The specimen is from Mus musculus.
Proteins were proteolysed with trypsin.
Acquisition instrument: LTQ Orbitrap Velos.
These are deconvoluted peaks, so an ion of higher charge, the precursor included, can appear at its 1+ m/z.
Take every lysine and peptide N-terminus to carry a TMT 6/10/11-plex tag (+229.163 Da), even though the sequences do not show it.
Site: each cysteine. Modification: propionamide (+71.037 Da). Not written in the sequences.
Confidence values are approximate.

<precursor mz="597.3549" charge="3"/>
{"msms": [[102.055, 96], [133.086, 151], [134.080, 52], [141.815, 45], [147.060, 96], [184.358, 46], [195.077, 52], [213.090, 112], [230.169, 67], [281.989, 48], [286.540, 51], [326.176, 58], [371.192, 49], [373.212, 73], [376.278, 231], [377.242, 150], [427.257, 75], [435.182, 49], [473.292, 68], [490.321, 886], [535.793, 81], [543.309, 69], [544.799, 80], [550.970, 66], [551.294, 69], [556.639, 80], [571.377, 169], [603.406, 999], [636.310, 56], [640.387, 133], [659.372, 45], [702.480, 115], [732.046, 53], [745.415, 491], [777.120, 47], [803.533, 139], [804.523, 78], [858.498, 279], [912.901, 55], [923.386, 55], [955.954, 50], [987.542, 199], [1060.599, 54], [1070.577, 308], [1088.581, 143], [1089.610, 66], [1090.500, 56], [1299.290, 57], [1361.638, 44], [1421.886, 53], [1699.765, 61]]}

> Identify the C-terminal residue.
K, lysine.

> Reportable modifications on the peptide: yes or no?
No.

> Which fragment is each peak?
y1+ +K 376.278 | y2+ +N 490.321 | y3+ +L 603.406 | y4+ +V 702.480 | b4+ 745.415 | b5+ +L 858.498 | b6+ +E 987.542 | b7+ +T 1088.581 | y2-NH3+ 473.292 | b7-H2O+ 1070.577 | a7+ 1060.599 | E immonium 102.055 | whole tag 230.169

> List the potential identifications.
LVECLETVLNK, 99%